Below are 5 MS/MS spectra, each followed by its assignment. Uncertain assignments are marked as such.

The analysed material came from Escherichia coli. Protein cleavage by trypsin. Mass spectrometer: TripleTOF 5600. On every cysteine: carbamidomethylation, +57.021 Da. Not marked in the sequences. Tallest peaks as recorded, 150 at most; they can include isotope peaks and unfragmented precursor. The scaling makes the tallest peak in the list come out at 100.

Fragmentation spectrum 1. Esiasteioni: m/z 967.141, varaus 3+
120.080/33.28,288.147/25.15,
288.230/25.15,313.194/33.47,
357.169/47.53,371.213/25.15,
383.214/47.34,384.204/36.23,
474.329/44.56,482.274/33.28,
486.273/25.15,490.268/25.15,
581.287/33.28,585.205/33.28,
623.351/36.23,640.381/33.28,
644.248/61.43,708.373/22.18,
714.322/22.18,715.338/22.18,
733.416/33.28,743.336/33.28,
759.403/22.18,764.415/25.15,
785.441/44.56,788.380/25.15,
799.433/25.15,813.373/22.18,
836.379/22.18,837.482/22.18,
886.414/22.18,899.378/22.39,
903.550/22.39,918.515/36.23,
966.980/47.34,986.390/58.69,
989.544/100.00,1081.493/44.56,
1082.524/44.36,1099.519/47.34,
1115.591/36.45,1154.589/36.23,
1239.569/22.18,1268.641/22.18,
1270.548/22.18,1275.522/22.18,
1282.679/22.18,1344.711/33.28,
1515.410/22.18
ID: [Dimethyl]-NDVDDGVQDIQNDVNQLADSLESVLK[Dimethyl] [40%]
Observed mass: 2898.401 Da
Peak identities: 288.230 y2+, 474.329 y4+, 918.515 y8+, 989.544 y9+, 1344.711 y12+, 357.169 b3+, 644.248 b6+, 986.390 b9+, 486.273 y9-H2O++, 1081.493 b10-H2O+

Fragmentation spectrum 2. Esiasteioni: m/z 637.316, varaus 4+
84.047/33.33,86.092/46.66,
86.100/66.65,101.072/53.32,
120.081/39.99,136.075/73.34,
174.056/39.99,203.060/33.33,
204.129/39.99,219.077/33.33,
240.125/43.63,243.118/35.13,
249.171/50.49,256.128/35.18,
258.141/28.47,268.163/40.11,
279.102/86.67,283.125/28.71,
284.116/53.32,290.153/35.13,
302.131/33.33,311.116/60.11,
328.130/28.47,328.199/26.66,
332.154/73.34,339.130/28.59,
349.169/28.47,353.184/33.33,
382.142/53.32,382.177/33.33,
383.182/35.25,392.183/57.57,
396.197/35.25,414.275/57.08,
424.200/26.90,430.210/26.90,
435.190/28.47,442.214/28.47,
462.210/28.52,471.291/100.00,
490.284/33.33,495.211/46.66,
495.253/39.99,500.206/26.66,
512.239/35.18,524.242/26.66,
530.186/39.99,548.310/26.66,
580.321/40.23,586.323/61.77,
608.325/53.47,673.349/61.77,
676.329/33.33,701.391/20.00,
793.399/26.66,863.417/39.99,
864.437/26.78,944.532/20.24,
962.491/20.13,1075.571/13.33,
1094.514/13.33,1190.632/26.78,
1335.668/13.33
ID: LAM[Oxidation]YIQGVDSVYDLVW[Trp->Kynurenin]SDGPLGK [40%]
Observed mass: 2545.235 Da
Peak identities: 414.275 y4+, 471.291 y5+, 586.323 y6+, 673.349 y7+, 863.417 y8+, 962.491 y9+, 1075.571 y10+, 793.399 b7+, 1094.514 b10+, 1335.668 y12-H2O+, 268.163 b3-CH4SO+, 101.072 imm. Q, 136.075 imm. Y

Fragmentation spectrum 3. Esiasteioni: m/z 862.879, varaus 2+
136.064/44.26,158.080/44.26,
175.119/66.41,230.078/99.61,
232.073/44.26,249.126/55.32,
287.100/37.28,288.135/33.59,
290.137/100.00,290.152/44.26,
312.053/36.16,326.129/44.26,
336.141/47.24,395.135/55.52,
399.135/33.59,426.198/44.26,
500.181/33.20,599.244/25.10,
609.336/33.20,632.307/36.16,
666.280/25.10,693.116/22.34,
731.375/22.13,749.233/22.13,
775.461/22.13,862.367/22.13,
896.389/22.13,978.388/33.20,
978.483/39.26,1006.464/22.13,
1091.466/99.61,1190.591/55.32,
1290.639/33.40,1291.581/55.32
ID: DNGFTVLDACQVN[Deamidated]DR [90%]; or DNGFTVLDACQ[Deamidated]VNDR [10%]
PTMs: deamidation on N13 | Calculated monoisotopic mass: 1723.7472 Da | Matched intensity: 29% | Source protein: Agmatinase (speB, P60652) | Position in protein: 193-207 | Observed mass: 1723.743 Da | Residues the ladder does not order: D1-N2, T5-V6, D8-C10, Q11-D14
Peak identities for the leading candidate: 175.119 y1+, 632.307 y5+, 978.388 y8+, 1091.466 y9+, 1291.581 y11+, 230.078 b2+, 287.100 b3+

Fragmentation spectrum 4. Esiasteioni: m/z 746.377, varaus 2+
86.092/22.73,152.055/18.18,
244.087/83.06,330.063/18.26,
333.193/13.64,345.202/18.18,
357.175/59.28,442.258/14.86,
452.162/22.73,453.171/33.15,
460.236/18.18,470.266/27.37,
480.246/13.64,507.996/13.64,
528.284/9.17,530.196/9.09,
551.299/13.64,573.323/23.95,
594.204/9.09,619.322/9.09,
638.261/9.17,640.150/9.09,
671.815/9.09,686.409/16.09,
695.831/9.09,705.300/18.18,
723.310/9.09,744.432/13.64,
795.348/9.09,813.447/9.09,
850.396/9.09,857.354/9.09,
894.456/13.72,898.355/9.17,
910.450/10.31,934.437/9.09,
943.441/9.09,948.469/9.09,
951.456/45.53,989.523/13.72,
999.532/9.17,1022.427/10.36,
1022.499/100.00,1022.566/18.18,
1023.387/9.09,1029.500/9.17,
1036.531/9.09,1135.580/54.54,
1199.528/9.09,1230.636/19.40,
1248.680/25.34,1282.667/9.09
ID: DQLIAGVQ[Deamidated]DAFADK [75%]
Observed mass: 1490.739 Da
Peak identities: 480.246 y4+, 551.299 y5+, 795.348 y7+, 951.456 y9+, 1022.499 y10+, 1135.580 y11+, 1248.680 y12+, 357.175 b3+, 470.266 b4+, 934.437 y9-NH3+, 1230.636 y12-H2O+

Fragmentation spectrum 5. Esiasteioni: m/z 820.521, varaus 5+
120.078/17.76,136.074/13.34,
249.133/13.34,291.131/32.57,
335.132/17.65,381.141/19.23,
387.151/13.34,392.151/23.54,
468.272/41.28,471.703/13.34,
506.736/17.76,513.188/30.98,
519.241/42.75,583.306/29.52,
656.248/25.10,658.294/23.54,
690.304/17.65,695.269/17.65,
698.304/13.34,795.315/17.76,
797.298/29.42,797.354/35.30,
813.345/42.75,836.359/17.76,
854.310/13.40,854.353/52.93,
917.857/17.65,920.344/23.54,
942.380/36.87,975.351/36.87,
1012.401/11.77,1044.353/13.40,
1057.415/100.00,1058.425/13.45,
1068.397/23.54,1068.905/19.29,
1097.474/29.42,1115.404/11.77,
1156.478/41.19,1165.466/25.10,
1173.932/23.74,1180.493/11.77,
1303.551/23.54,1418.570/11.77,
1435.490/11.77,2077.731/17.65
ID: [Dimethyl]-FDVEYDGWGTYFEDPNGEDGDDEDFVDEDDDGVRH [40%]
Observed mass: 4097.569 Da
Peak identities: 468.272 y4+, 813.345 y7+, 942.380 y8+, 471.703 y8++, 1057.415 y9+, 1156.478 y10+, 1303.551 y11+, 1418.570 y12+, 917.857 y16++, 975.351 y17++, 1068.397 y19++, 1173.932 y21++, 291.131 b2+, 519.241 b4+, 854.353 b7+, 1097.474 b9+, 836.359 b7-H2O+, 1180.493 b10-H2O+, 387.151 int DDGV, 513.188 int PNGED, 120.078 imm. F, 136.074 imm. Y, 1058.425 y9+ isotope, 1068.905 y19++ isotope